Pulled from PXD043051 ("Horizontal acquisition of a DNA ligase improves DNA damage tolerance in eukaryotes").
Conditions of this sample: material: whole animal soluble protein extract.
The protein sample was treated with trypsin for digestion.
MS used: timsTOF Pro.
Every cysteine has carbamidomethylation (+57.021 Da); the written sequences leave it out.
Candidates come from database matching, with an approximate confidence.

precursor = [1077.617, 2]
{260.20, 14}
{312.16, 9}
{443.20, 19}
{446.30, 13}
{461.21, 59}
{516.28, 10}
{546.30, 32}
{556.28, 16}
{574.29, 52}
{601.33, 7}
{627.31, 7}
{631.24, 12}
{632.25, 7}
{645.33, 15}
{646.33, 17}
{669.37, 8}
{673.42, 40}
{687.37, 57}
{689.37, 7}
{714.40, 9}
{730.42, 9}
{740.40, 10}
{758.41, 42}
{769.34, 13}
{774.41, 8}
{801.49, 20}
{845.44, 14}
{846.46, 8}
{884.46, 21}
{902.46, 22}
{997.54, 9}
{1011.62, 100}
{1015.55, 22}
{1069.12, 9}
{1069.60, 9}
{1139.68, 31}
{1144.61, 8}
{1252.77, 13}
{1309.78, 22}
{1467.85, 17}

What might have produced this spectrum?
{"MISEIIASGIQPLQNLSVLK": "very high"}

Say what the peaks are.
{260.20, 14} [y2]
{312.16, 9} [n/a]
{443.20, 19} [b4-H2O]
{446.30, 13} [y4]
{461.21, 59} [b4]
{516.28, 10} [n/a]
{546.30, 32} [a5]
{556.28, 16} [b5-H2O]
{574.29, 52} [b5]
{601.33, 7} [n/a]
{627.31, 7} [n/a]
{631.24, 12} [n/a]
{632.25, 7} [n/a]
{645.33, 15} [n/a]
{646.33, 17} [n/a]
{669.37, 8} [b6-H2O]
{673.42, 40} [y6]
{687.37, 57} [b6]
{689.37, 7} [n/a]
{714.40, 9} [n/a]
{730.42, 9} [n/a]
{740.40, 10} [b7-H2O]
{758.41, 42} [b7]
{769.34, 13} [n/a]
{774.41, 8} [n/a]
{801.49, 20} [y7]
{845.44, 14} [b8]
{846.46, 8} [n/a]
{884.46, 21} [b9-H2O]
{902.46, 22} [b9]
{997.54, 9} [b10-H2O]
{1011.62, 100} [y9]
{1015.55, 22} [b10]
{1069.12, 9} [p-NH3++]
{1069.60, 9} [n/a]
{1139.68, 31} [y10]
{1144.61, 8} [n/a]
{1252.77, 13} [y11]
{1309.78, 22} [y12]
{1467.85, 17} [y14]

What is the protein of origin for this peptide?
maleylacetoacetate isomerase (EDS130_LOCUS17687, A0A814KZD9, Adineta ricciae), residues 102 to 121.